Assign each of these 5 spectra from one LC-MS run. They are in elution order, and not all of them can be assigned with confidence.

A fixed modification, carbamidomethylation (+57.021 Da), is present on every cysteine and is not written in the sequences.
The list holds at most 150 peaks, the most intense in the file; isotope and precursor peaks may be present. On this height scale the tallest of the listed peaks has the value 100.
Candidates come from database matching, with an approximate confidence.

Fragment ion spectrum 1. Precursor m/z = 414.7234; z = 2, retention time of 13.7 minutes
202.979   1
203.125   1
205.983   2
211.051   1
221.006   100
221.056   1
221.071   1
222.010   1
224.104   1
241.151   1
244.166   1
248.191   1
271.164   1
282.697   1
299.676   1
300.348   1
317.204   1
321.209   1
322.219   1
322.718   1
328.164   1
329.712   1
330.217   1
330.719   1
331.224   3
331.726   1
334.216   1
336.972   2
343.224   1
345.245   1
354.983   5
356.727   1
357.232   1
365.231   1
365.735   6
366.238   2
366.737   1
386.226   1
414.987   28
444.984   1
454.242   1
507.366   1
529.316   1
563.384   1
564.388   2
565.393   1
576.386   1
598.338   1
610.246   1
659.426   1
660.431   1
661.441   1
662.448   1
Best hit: S(ph)PGR(+6)PPK(+4) - 70%
Measured neutral mass: 827.432 Da
Ion assignments: 224.104 [b3-H3PO4], 248.191 [y2], 282.697 [y5^2+], 331.224 [y6^2+], 331.726 [y6^2+ isotope], 345.245 [y3], 365.735 [p-H3PO4^2+], 366.238 [p-H3PO4^2+ isotope], 366.737 [p-H3PO4^2+ 2nd isotope], 386.226 [b4-H3PO4], 507.366 [y4], 564.388 [y5], 565.393 [y5 isotope], 661.441 [y6], 662.448 [y6 isotope]

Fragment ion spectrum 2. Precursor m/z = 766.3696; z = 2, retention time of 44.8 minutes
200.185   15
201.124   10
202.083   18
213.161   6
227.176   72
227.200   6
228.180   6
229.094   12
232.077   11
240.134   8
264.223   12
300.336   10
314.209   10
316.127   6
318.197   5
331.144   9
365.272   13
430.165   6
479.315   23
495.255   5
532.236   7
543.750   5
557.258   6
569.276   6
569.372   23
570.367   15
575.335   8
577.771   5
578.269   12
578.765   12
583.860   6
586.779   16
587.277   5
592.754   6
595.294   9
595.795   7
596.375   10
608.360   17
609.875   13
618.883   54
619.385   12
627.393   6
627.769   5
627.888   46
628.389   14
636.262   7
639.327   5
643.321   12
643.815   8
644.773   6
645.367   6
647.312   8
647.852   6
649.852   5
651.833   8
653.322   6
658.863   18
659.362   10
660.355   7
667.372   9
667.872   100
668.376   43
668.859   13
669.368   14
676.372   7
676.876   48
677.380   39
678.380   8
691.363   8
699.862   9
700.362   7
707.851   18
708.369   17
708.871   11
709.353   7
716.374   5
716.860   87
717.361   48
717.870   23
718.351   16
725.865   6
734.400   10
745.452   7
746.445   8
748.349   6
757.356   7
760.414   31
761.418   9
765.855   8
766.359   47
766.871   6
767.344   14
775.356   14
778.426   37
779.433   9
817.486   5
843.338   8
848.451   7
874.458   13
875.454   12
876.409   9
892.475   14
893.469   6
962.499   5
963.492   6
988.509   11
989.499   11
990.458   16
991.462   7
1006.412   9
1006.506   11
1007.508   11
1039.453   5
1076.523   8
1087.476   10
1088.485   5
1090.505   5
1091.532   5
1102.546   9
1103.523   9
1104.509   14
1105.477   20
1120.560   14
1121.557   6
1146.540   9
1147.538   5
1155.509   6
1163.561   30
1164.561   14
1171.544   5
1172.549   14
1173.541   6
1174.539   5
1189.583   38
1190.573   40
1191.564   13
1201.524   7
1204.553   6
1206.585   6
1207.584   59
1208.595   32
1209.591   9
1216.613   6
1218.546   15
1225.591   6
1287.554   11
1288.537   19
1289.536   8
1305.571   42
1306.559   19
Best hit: ILSNNNTS(ph)ENTLK(+4) - 95%
Intensity explained: 25% | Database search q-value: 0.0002 | Measured neutral mass: 1530.725 Da | Stretches of unproven order: L12-K13
Ion assignments: 227.176 [b2], 228.180 [b2 isotope], 264.223 [y2], 314.209 [b3], 316.127 [int SNN], 365.272 [y3], 479.315 [y4], 543.750 [y9-H2O^2+], 608.360 [y5], 644.773 [y11-NH3^2+], 775.356 [y6], 778.426 [y7-H3PO4], 779.433 [y7-H3PO4 isotope], 876.409 [y7], 892.475 [y8-H3PO4], 990.458 [y8], 991.462 [y8 isotope], 1006.506 [y9-H3PO4], 1007.508 [y9-H3PO4 isotope], 1087.476 [y9-NH3], 1088.485 [y9-NH3 isotope], 1104.509 [y9], 1120.560 [y10-H3PO4], 1121.557 [y10-H3PO4 isotope], 1201.524 [y10-NH3], 1207.584 [y11-H3PO4], 1208.595 [y11-H3PO4 isotope], 1209.591 [y11-H3PO4 2nd isotope], 1218.546 [y10], 1287.554 [y11-H2O], 1288.537 [y11-NH3], 1289.536 [y11-NH3 isotope], 1305.571 [y11]

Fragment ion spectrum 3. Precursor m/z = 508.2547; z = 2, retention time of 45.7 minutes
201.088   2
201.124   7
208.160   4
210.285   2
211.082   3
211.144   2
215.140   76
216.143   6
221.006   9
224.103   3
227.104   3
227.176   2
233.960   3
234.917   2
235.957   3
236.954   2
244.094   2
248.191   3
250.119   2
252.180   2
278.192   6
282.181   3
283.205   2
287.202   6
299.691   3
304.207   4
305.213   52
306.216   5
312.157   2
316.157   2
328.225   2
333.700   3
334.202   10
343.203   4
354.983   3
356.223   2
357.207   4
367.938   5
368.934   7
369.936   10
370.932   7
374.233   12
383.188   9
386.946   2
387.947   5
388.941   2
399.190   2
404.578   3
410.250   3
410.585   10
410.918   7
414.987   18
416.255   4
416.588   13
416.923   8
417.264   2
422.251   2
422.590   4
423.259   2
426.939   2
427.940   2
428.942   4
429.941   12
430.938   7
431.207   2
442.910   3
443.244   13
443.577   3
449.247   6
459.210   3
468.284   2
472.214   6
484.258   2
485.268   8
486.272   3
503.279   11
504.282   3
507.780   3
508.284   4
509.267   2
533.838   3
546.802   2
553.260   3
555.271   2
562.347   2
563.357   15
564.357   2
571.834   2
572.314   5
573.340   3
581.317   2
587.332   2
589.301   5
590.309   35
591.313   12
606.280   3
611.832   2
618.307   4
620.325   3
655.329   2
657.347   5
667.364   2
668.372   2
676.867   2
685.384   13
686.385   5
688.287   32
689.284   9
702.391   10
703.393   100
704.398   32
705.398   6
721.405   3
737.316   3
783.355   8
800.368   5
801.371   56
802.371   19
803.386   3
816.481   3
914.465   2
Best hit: TLLSES(ph)PGK(+4) - 99%
Intensity explained: 55% | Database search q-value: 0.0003 | Measured neutral mass: 1014.495 Da | Stretches of unproven order: T1-L2, S4-E5, G8-K9
Ion assignments: 201.124 [int LS], 208.160 [y2], 215.140 [b2], 216.143 [b2 isotope], 227.176 [int LL], 287.202 [y3-H2O], 305.213 [y3], 306.216 [y3 isotope], 328.225 [b3], 374.233 [y4-H3PO4], 472.214 [y4], 503.279 [y5-H3PO4], 504.282 [y5-H3PO4 isotope], 590.309 [y6-H3PO4], 591.313 [y6-H3PO4 isotope], 688.287 [y6], 689.284 [y6 isotope], 703.393 [y7-H3PO4], 704.398 [y7-H3PO4 isotope], 705.398 [y7-H3PO4 2nd isotope], 783.355 [y7-H2O], 801.371 [y7], 802.371 [y7 isotope], 816.481 [y8-H3PO4]

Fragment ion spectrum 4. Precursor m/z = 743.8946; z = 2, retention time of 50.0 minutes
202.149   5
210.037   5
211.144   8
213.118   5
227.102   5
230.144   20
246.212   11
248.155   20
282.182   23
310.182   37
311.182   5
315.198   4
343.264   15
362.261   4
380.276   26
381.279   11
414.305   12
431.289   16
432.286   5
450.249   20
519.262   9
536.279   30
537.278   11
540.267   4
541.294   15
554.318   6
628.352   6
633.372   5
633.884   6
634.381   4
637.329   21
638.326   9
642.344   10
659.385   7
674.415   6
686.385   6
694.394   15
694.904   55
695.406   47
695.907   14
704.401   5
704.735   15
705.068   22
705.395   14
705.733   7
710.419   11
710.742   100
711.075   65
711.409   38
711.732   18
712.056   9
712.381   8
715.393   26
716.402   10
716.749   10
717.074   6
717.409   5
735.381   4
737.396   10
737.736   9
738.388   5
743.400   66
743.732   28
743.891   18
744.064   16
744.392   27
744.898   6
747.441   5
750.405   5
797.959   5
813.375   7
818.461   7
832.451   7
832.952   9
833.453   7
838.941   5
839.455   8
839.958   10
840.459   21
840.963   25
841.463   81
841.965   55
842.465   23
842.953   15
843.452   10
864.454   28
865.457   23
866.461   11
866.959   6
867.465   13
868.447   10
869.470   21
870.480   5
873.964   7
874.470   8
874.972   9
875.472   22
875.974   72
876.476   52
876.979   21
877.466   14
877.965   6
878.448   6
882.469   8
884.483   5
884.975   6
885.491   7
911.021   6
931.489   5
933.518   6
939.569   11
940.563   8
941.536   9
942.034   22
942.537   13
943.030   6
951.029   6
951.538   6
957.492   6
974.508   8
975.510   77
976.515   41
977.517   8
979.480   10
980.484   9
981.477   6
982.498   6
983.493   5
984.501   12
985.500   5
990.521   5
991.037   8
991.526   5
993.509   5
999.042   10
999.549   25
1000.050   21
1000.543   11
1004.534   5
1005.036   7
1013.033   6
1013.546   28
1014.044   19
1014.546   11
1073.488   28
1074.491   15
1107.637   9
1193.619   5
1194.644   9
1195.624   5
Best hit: APLK(+4)PYPVS(ph)PSDK(+4) - 98%
Intensity explained: 24% | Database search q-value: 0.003 | Measured neutral mass: 1485.775 Da | Stretches of unproven order: A1-L3, P5-Y6, P7-S9, P10-K13
Ion assignments: 248.155 [y2-H2O], 282.182 [b3], 343.264 [int PLK(+4)], 414.305 [b4], 450.249 [y4], 519.262 [b9^2+], 554.318 [y10-H3PO4^2+], 659.385 [y12-H3PO4^2+], 674.415 [b6], 694.904 [p-H3PO4^2+], 695.406 [p-H3PO4^2+ isotope], 695.907 [p-H3PO4^2+ 2nd isotope], 715.393 [y7-H3PO4], 716.402 [y7-H3PO4 isotope], 717.409 [y7-H3PO4 2nd isotope], 735.381 [p-NH3^2+], 743.891 [p^2+], 744.392 [p^2+ isotope], 744.898 [p^2+ 2nd isotope], 813.375 [y7], 878.448 [y8-H3PO4], 939.569 [b9-H3PO4], 940.563 [b9-H3PO4 isotope], 975.510 [y9-H3PO4], 976.515 [y9-H3PO4 isotope], 977.517 [y9-H3PO4 2nd isotope], 1073.488 [y9], 1074.491 [y9 isotope], 1107.637 [y10-H3PO4]

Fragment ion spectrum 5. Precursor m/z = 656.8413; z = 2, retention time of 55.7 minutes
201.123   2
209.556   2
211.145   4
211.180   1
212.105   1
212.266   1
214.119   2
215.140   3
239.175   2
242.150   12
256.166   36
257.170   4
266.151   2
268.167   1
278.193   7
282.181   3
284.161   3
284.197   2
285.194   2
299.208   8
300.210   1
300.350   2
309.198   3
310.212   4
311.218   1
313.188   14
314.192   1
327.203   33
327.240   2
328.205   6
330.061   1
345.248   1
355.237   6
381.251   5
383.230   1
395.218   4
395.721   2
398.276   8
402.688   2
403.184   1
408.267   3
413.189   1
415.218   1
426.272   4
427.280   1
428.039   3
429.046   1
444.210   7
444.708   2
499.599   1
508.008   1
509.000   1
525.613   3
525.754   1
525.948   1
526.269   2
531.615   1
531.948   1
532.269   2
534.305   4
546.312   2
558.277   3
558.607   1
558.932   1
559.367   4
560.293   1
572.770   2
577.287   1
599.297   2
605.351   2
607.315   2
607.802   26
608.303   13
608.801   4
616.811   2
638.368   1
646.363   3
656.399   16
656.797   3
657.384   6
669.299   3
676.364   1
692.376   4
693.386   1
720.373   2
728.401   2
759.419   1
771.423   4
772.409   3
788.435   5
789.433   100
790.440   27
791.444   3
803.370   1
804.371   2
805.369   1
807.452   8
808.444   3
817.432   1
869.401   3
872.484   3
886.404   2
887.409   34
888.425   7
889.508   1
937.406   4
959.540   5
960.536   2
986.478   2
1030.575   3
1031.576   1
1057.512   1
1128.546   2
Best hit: ALAAVPSAGS(ph)VQR(+6) - 80% or ALAAVPS(ph)AGSVQR(+6) - 20%
Measured neutral mass: 1311.668 Da
Ion assignments for the leading candidate: 242.150 [int AAV], 256.166 [b3], 257.170 [b3 isotope], 266.151 [int VPS-H2O], 268.167 [int AVP], 284.161 [int VPS], 299.208 [a4], 300.210 [a4 isotope], 309.198 [y2], 327.203 [b4], 328.205 [b4 isotope], 355.237 [int LAAV], 395.218 [y8-H3PO4^2+], 395.721 [y8-H3PO4^2+ isotope], 398.276 [a5], 408.267 [y3], 426.272 [b5], 444.210 [y8^2+], 444.708 [y8^2+ isotope], 534.305 [y5-H3PO4], 605.351 [y6-H3PO4], 692.376 [y7-H3PO4], 789.433 [y8-H3PO4], 790.440 [y8-H3PO4 isotope], 791.444 [y8-H3PO4 2nd isotope], 869.401 [y8-H2O], 887.409 [y8], 959.540 [y10-H3PO4], 960.536 [y10-H3PO4 isotope], 986.478 [y9], 1030.575 [y11-H3PO4], 1031.576 [y11-H3PO4 isotope], 1057.512 [y10], 1128.546 [y11]

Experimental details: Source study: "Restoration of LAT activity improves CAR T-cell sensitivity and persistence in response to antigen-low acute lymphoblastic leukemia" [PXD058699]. Derived from Homo sapiens. Sample details: strain: Jurkat (CD22BBz CAR clone) co-incubated with NALM6; material: cells; time: 15 min co-incubation; extract: phosphopeptides (TiO2 and Fe-NTA enrichment); fraction: high pH fraction 11. Proteins were cut into peptides with trypsin. Instrument: Q Exactive HF-X; fragmentation: HCD.